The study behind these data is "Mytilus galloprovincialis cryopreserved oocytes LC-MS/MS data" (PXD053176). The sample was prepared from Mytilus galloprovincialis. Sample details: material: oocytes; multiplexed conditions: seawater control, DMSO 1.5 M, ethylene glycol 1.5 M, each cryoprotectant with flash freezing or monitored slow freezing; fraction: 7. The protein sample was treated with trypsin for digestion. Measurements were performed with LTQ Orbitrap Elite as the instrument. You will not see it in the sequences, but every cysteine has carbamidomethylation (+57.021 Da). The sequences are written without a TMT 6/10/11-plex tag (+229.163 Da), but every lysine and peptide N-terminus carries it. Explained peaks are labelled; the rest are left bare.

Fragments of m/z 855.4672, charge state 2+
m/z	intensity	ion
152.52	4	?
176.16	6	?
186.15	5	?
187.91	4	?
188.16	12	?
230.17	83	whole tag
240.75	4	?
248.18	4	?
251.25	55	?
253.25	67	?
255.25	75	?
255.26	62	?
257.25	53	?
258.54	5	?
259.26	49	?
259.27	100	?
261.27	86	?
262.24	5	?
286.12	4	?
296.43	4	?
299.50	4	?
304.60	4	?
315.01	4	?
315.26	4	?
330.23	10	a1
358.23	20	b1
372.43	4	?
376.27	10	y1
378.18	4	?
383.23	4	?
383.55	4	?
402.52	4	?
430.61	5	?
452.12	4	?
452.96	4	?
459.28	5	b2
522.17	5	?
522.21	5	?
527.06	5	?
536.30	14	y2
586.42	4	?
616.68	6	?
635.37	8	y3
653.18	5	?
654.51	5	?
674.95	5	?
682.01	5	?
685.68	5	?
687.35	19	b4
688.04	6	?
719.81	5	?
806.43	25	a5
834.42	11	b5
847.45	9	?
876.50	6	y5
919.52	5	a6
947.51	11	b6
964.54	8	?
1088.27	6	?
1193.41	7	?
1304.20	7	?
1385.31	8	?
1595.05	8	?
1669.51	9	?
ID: QTNNFLQVCK, 0.90
Mods: only the fixed ones | Monoisotopic mass: 1708.9336 Da | Precursor mass error: -8.1 ppm | Protein's organism: Mytilus galloprovincialis | Residues the ladder does not order: none